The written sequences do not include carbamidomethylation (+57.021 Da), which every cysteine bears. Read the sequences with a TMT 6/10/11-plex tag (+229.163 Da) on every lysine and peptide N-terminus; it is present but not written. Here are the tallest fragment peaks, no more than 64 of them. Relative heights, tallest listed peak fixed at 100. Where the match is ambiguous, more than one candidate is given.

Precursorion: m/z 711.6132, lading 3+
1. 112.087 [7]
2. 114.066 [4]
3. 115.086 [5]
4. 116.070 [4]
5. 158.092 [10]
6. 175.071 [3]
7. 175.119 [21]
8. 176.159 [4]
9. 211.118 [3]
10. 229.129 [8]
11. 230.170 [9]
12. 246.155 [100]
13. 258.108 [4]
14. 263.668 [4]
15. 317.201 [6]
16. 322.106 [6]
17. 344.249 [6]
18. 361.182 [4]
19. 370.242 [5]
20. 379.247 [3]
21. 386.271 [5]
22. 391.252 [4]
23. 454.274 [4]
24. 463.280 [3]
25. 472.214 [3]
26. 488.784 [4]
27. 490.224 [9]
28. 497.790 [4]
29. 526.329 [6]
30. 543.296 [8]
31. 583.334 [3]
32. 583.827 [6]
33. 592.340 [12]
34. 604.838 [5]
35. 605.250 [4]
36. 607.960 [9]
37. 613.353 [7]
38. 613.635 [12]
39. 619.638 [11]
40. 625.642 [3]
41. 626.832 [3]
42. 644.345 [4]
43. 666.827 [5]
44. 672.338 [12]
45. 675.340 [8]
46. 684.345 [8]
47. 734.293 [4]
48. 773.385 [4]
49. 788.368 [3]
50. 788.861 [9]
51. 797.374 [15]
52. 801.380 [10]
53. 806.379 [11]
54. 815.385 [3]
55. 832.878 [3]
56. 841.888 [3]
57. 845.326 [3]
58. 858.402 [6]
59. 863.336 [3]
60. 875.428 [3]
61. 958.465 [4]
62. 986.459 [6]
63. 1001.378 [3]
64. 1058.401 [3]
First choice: RAS[Phospho]VRGS[Phospho]S[Phospho]EEDEDAR [0.98]
PTMs: phosphorylation on S3, phosphorylation on S7 and phosphorylation on S8; Molecular formula: C71[13C]4H129N25[15N]O40P3; Calculated monoisotopic mass: 2131.8177 Da; Intensity explained: 43%; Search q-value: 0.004; Residues whose order the peaks leave open: A2-S8
Fragment ions:
immonium R-17 112.087
y1-17 158.092
y1 175.119
y2-17 229.129
cleaved tag 230.170
y2 246.155
b3-98^2 263.668
y3 361.182
b1 386.271
b5-98^2 391.252
y4-18 472.214
y4 490.224
b3-98 526.329
y5 605.250
y6 734.293
y7-18 845.326
y7 863.336

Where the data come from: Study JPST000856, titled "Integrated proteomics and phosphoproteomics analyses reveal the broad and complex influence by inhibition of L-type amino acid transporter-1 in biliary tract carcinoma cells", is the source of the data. Material from Homo sapiens was analysed. The sample: strain: KKU-100; material: biliary tract cancer cells; extract: IMAC phosphopeptide enrichment. The protease used was trypsin. Mass spectrometer used: Q Exactive.